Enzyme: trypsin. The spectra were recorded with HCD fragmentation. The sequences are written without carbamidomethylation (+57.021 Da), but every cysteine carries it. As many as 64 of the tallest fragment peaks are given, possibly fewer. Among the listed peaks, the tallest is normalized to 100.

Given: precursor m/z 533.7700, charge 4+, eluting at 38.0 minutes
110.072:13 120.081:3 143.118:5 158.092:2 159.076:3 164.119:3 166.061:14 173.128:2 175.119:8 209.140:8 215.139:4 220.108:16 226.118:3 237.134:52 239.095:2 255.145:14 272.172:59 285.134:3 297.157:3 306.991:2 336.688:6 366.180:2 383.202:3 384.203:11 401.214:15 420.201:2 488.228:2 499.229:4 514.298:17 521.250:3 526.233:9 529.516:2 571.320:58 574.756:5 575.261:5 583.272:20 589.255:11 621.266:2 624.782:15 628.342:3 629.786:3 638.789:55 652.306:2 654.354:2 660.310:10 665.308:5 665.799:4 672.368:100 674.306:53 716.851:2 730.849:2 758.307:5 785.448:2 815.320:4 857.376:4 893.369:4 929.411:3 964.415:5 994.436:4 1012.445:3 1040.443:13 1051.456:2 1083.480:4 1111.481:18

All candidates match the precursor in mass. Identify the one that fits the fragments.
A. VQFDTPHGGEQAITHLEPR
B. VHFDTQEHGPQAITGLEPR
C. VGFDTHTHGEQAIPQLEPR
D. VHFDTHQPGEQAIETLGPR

B, peptide VHFDTQEHGPQAITGLEPR.

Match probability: 0.99
Explained peaks: 110.072 (imm(H)), 120.081 (imm(F)), 158.092 (y1-NH3), 159.076 (int TG), 175.119 (y1), 209.140 (a2), 215.139 (int IT), 226.118 (int PQ), 237.134 (b2), 255.145 (y2-NH3), 272.172 (y2), 285.134 (int HF), 297.157 (int PQA), 336.688 (y6++), 383.202 (y3-H2O), 384.203 (b3), 401.214 (y3), 420.201 (int HGPQ), 499.229 (b4), 514.298 (y4), 521.250 (b14+++), 526.233 (b9++), 529.516 (precursor-NH3++++), 571.320 (y5), 574.756 (b10++), 575.261 (b10++ iso1), 629.786 (b11-H2O++), 638.789 (b11++), 654.354 (y6-H2O), 665.308 (b12-H2O++), 665.799 (b12-NH3++), 672.368 (y6), 674.306 (b12++), 730.849 (b13++), 785.448 (y7), 857.376 (b7), 994.436 (b8), 1051.456 (b9)